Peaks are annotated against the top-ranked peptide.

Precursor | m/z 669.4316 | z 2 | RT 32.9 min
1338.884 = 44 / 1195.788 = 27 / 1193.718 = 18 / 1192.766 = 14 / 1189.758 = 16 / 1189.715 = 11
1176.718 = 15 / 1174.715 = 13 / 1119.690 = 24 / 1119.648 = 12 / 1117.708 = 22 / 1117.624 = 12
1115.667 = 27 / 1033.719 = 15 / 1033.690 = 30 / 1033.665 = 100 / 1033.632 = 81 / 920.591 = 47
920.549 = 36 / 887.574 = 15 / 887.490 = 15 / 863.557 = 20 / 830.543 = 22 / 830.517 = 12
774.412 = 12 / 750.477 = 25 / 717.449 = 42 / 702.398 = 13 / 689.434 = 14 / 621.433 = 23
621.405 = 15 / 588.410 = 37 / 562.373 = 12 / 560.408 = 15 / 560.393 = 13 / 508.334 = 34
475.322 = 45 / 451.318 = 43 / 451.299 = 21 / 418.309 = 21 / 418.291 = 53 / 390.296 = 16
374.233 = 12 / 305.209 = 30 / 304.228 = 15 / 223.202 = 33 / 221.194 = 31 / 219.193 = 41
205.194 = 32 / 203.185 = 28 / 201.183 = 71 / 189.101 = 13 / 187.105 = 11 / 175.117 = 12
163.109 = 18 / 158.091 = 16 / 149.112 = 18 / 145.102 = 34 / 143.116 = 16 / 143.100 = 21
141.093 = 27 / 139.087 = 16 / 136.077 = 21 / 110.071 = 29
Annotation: a1 390.296 | b1 418.291 | y1 451.318 | b2 475.322 | y2 508.334 | a3 560.408 | b3 588.410 | y3 621.433 | b4 717.449 | y4 750.477 | b5 830.517 | y5 863.557 | y6 920.591
Best match: (+304.21)-LGLELGK(+304.21) - very strong
Mods: an iTRAQ 8-plex tag on the N-terminus and an iTRAQ 8-plex tag on K7
Molecular formula: C47[13C]14H108N14[15N]2O16
Calculated mass: 1336.8540 Da
Precursor error: -4.0 ppm
Cleavages seen: 6 of 6
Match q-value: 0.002
Stretches of unproven order: none

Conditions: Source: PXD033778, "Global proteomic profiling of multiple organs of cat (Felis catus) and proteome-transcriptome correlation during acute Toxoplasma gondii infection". Material from Felis catus was analysed. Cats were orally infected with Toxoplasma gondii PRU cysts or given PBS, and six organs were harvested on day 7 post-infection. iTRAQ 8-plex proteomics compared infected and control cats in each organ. Cleaved with trypsin. Mass spectrometer: TripleTOF 5600.